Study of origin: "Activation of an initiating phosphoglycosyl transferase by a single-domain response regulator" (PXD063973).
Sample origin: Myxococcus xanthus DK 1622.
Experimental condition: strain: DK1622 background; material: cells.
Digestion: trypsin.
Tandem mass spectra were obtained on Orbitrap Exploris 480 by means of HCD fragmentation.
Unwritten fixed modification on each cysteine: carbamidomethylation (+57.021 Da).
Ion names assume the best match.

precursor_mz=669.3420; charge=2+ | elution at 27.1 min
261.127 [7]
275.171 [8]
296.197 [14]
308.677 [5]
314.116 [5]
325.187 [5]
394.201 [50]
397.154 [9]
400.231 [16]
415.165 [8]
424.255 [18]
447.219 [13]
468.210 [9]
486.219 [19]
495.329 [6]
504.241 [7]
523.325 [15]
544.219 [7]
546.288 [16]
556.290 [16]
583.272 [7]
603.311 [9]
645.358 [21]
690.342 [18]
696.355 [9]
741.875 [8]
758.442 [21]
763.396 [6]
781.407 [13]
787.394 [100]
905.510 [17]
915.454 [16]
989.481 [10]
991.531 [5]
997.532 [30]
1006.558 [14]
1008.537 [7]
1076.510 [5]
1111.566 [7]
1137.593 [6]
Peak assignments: {"y2": 275.171, "b3-H2O": 314.116, "b4-H2O": 415.165, "y4": 447.219, "y5": 546.288, "y6": 645.358, "y7": 758.442, "y8": 905.510, "y9": 1006.558, "y10": 1137.593}
Call: EAMTFIVVGDQK (99%)
Formula: C59H96N14O19S | Precursor mass error: -0.2 ppm | Intensity explained: 22% | Bonds covered: 8 of 11 | Protein's organism: Myxococcus xanthus | Precursor neutral mass: 1336.669 Da
Apparently also in the isolation window: AGVPVVPGTTEPIPSVEEAR, 3+, precursor 669.03. Ions: b4 325.187, b5 424.255, y4 504.241, b6 523.325, y5 603.311, y6 690.342, y7 787.394, y9 997.532, b11 1008.537